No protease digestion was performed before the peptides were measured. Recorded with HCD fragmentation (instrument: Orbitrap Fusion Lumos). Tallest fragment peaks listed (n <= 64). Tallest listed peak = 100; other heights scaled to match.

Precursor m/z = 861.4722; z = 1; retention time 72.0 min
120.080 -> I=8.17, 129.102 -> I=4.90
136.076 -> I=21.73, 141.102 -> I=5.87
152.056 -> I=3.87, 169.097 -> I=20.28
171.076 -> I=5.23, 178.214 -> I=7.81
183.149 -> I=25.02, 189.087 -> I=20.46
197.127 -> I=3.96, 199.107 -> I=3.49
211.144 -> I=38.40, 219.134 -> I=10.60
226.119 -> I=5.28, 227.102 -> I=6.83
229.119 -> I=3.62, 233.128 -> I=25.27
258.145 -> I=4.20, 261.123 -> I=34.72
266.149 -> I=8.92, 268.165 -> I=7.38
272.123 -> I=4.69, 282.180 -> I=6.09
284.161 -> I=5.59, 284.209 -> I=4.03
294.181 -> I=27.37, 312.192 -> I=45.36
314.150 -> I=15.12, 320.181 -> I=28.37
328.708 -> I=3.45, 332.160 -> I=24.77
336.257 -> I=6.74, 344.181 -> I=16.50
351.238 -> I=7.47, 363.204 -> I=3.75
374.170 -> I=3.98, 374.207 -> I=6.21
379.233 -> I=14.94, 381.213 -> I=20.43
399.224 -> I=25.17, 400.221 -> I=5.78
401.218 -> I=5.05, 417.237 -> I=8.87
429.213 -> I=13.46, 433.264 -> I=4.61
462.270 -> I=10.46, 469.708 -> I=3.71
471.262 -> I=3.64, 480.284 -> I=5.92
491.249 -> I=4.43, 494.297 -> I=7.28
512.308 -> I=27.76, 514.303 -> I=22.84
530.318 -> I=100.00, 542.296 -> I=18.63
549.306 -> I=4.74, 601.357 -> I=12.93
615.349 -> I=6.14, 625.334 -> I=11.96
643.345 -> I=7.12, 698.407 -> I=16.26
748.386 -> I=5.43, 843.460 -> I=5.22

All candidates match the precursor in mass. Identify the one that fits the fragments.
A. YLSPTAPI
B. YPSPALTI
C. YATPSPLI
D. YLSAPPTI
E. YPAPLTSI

E (YPAPLTSI). The counts of b and y ions that match are 1 for A, 3 for B, 1 for C, 1 for D and 11 for E.

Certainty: very strong, 99%
Annotation: [(219.134, "y2"), (320.181, "y3"), (433.264, "y4"), (530.318, "y5"), (601.357, "y6"), (698.407, "y7"), (261.123, "b2"), (332.160, "b3"), (429.213, "b4"), (542.296, "b5"), (643.345, "b6"), (512.308, "y5-H2O"), (625.334, "b6-H2O"), (233.128, "a2"), (401.218, "a4"), (514.303, "a5"), (615.349, "a6"), (843.460, "precursor-H2O"), (141.102, "int. PA-CO"), (169.097, "int. PA"), (171.076, "int. TS-H2O"), (183.149, "int. PL-CO"), (189.087, "int. TS"), (211.144, "int. PL"), (266.149, "int. PAP"), (282.180, "int. APL"), (294.181, "int. PLT-H2O"), (312.192, "int. PLT"), (379.233, "int. PAPL"), (399.224, "int. PLTS"), (480.284, "int. PAPLT"), (136.076, "Imm-Y")]